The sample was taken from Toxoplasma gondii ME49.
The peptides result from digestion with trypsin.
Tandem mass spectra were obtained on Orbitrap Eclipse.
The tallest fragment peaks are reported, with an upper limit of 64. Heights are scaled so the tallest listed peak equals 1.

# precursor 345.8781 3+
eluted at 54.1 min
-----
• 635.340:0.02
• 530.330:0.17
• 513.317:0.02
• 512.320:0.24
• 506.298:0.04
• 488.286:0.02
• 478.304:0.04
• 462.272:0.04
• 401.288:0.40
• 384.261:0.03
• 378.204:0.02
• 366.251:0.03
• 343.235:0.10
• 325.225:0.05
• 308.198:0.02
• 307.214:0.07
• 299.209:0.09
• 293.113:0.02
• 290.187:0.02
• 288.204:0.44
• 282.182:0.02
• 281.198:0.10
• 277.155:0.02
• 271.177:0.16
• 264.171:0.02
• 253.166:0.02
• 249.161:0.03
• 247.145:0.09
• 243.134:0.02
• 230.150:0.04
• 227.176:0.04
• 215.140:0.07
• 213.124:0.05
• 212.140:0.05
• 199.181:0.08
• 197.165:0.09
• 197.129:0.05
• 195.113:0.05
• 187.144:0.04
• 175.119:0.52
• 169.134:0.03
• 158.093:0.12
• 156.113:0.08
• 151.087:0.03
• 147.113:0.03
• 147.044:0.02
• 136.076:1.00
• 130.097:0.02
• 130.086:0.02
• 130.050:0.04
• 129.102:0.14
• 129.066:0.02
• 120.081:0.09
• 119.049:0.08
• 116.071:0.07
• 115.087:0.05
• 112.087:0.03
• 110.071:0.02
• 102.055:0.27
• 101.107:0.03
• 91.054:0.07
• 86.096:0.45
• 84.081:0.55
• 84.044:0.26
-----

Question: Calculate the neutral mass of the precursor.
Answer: By the relation M = (m/z − 1.00728) × 3, M is 1034.612 Da.

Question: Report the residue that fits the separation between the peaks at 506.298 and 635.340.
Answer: The spacing of 129.042 matches glutamate (E), whose residue mass is 129.043.

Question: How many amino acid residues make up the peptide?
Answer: Number of residues: 8.

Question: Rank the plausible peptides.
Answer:
1. KTLYELLR [99%]

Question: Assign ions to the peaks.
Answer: imm(E-H2O) = 84.044 | imm(K-NH3) = 84.081 | imm(L/I) = 86.096 | a1 = 101.107 | imm(E) = 102.055 | imm(R-NH3) = 112.087 | imm(Y) = 136.076 | y1-NH3 = 158.093 | y1 = 175.119 | internal TL-CO = 187.144 | internal TL-H2O = 197.129 | internal LL-CO = 199.181 | b2-H2O = 212.140 | b2-NH3 = 213.124 | internal TL = 215.140 | internal LL = 227.176 | b2 = 230.150 | internal EL = 243.134 | internal LY-CO = 249.161 | y2-NH3 = 271.177 | internal LY = 277.155 | y2 = 288.204 | internal YE = 293.113 | b3-H2O = 325.225 | b3 = 343.235 | internal TLY = 378.204 | y3-NH3 = 384.261 | y3 = 401.288 | a4 = 478.304 | b4-H2O = 488.286 | b4 = 506.298 | y4-H2O = 512.320 | y4 = 530.330 | b5 = 635.340

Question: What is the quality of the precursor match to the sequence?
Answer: Referenced to the computed m/z of 345.8781, the error is 0.0 ppm.

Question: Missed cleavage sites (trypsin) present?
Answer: The sequence shows 1: after K1.

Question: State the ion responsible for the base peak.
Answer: That's imm(Y) at m/z 136.076, in other words the immonium ion of tyrosine.

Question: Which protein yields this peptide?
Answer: DnaJ domain-containing protein (TGME49_315690, A0A125YK84), residues 20 to 27.